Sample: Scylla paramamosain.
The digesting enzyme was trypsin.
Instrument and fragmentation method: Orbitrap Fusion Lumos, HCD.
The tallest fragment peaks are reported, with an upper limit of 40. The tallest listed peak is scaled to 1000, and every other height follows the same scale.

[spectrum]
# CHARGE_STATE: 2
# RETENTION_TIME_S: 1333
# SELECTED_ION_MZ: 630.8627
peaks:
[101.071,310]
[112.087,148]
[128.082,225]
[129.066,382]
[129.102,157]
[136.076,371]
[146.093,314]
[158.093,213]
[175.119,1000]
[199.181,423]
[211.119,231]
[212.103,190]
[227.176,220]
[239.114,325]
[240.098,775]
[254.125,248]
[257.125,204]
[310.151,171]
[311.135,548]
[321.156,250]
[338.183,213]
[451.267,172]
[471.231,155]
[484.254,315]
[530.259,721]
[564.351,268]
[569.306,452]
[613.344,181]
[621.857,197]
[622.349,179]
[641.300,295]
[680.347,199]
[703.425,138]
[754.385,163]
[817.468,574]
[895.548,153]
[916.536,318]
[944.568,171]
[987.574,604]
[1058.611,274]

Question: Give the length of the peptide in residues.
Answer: Length: 10 residues.

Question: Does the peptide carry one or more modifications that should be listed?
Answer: No, none.

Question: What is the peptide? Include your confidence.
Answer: QQAVNRLLYR
Confidence: 99%

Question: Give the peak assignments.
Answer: 101.071 a(1), 112.087 immonium R-NH3, 136.076 immonium Y, 158.093 y(1)-NH3, 175.119 y(1), 199.181 internal-LL-CO, 227.176 internal-LL, 239.114 b(2)-H2O, 240.098 b(2)-NH3, 257.125 b(2), 310.151 b(3)-H2O, 311.135 b(3)-NH3, 321.156 y(2)-NH3, 338.183 y(2), 451.267 y(3), 564.351 y(4), 621.857 precursor-H2O(2+), 622.349 precursor-NH3(2+), 680.347 b(6)-NH3, 703.425 y(5)-NH3, 817.468 y(6)-NH3, 916.536 y(7)-NH3, 987.574 y(8)-NH3

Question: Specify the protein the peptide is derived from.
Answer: Tyrosinase copper-binding domain-containing protein (O3P69_004988, A0AAW0UDF1), residues 25 to 34 (other genes whose proteins hold it: 3).

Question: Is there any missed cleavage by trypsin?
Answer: 1, C-terminal to R6.

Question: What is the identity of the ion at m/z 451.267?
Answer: You are looking at y(3) at m/z 451.267, which corresponds to the last 3 residues (LYR), charge 1+.